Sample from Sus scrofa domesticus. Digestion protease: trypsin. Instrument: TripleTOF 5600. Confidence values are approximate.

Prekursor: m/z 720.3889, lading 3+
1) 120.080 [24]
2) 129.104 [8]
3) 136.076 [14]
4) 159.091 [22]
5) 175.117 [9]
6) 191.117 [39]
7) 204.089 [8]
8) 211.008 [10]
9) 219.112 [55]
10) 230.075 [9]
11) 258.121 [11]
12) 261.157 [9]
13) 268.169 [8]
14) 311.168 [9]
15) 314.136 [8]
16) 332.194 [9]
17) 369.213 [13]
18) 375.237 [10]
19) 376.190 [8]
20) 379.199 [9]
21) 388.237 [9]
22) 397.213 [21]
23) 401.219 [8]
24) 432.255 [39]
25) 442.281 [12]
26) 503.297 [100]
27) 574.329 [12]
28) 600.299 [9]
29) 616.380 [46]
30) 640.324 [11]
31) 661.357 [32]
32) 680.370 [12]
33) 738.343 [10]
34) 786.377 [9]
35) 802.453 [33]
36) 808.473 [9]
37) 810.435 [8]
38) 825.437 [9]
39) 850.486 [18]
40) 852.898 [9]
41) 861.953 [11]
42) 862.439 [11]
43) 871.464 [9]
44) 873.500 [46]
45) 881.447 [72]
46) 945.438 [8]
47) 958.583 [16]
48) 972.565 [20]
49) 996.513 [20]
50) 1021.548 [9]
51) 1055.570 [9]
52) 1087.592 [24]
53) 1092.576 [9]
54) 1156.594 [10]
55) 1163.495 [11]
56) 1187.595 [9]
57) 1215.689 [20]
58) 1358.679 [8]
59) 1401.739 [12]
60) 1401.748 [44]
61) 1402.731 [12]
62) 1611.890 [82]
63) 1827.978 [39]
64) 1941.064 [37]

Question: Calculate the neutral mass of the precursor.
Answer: Take the m/z, subtract 1.00728, multiply what remains by 3, and you get 2158.145 Da.

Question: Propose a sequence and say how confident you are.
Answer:
  AFLSEPIGEKDVAWIAGISR	99%

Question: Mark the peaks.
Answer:
120.080	imm. F
159.091	imm. W
175.117	y1+
191.117	a2+
219.112	b2+
314.136	SEP internal
332.194	b3+
375.237	y3+
401.219	b4-H2O+
432.255	y4+
503.297	y5+
616.380	y6+
802.453	y7+
861.953	y16-H2O++
862.439	y16-NH3++
873.500	y8+
972.565	y9+
1087.592	y10+
1187.595	b11+
1215.689	y11+
1401.748	y13+
1611.890	y15+
1827.978	y17+
1941.064	y18+

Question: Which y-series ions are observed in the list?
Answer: y1, y3, y4, y5, y6, y7, y8, y9, y10, y11, y13, y15, y17 and y18.

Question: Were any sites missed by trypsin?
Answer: 1; cleavage was missed after K10.